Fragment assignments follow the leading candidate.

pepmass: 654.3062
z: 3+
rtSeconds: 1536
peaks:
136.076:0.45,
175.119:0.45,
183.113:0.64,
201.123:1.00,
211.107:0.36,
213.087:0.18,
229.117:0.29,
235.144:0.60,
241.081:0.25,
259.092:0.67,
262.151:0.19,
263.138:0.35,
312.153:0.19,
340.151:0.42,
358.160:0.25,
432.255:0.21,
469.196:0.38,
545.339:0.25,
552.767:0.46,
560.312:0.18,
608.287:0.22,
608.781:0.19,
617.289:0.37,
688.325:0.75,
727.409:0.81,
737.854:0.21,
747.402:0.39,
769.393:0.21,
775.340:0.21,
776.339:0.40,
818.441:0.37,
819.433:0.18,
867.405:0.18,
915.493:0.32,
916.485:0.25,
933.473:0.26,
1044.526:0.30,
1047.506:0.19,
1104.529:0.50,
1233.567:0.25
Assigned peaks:
- y_1, 175.12
- y_3, 432.26
- y_4, 545.34
- y_6, 747.40
- y_7, 818.44
- y_8, 933.47
- y_9, 1047.51
- y_10, 1104.53
- y_10++, 552.77
- y_11, 1233.57
- y_11++, 617.29
- y_13++, 688.33
- y_14++, 737.85
- b_2, 229.12
- b_3, 358.16
- y_11-H2O++, 608.29
- y_11-NH3++, 608.78
- b_2-H2O, 211.11
- b_3-H2O, 340.15
- b_4-H2O, 469.20
- a_2, 201.12
- EE-H2O internal, 241.08
- EE internal, 259.09
Rank 1: EVEEVAAEGNDASDLKER (99%)
Elemental formula: C79H129N23O35; Calculated mass: 1959.9021 Da; Bond coverage: 13 of 17; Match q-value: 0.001; Protein match: Prokaryotic ubiquitin-like protein Pup (pup, Q0RLT9); Location: 19-36; Observed mass: 1959.897 Da; Specificity: one end was not made by the enzyme

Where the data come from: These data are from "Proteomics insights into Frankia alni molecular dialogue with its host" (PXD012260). The sample was taken from Frankia alni ACN14a. Sample details: strain: ACN14a. Enzymatic digestion was performed using trypsin. Instrument = Q Exactive.